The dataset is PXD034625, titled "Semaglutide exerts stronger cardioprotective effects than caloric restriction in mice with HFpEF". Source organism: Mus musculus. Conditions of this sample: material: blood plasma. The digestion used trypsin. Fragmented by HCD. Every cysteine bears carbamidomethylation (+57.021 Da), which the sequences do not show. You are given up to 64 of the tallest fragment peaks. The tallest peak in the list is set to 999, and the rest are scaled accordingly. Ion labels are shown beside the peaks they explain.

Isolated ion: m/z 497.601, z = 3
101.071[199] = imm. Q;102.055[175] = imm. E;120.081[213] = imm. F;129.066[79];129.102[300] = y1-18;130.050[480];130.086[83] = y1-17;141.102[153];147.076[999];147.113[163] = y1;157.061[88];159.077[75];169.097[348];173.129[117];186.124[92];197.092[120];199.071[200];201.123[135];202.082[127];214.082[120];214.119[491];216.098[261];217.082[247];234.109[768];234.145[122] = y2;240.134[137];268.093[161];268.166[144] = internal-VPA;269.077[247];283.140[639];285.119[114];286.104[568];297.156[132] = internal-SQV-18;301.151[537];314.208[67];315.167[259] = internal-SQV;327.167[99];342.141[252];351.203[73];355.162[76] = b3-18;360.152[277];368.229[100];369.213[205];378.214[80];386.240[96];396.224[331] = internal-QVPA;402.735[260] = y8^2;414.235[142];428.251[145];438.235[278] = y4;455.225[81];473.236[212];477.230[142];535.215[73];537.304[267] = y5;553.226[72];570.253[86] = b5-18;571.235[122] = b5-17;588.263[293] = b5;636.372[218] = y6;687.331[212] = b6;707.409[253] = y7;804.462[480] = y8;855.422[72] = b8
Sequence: KDESQVPAVVGFSK, 99%
Chemical formula: C66H107N17O22; Monoisotopic mass: 1489.7777 Da; Matched intensity: 33%; Bonds covered: 8 of 13; Organism: Mus musculus; Neutral mass: 1489.781 Da; Order not fixed by the main ion series: K1-Q5, G11-F12